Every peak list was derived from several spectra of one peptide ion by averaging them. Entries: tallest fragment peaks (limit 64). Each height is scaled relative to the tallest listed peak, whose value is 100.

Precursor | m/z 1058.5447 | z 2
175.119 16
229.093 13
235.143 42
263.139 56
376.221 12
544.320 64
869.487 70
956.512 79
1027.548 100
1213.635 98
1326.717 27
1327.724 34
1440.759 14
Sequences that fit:
* YVIANN(deam)NLWASPLDQQLR | 50%
* YVIAN(deam)NNLWASPLDQQLR | 45%
Organism: Escherichia coli
Peak identities under the best match: y1 175.119; y4 544.320; y7 869.487; y8 956.512; y9 1027.548; y10 1213.635; y11 1326.717; y12 1440.759; b2 263.139; b3 376.221; a2 235.143; y11 isotope 1327.724

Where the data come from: Sample source (organism): Escherichia coli. For these spectra the fragmentation method was HCD.